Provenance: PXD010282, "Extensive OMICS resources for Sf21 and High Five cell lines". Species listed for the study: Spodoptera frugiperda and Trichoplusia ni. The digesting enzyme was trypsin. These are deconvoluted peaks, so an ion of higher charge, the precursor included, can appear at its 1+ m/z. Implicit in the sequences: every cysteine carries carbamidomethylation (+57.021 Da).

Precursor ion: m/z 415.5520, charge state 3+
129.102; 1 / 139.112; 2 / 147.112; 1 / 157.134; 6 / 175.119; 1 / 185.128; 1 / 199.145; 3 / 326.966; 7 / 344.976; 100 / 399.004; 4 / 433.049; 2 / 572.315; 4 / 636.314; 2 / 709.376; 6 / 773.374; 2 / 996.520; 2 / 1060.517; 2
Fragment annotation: a2 at 157.134, y6-CH4SO at 709.376, y5-CH4SO at 572.315, y9-CH4SO at 996.520, y5 at 636.314, y6 at 773.374, y9 at 1060.517, y1 at 175.119, b2 at 185.128
Match: ALSSLHSM[Oxidation]LNR
Posterior probability: 0.90
PTMs: oxidation on M8; Precursor error: -0.1 ppm; Explained intensity: 19%; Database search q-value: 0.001; Observed mass: 1243.634 Da; Stretches of unproven order: A1-L2, S3-L5, S7-N10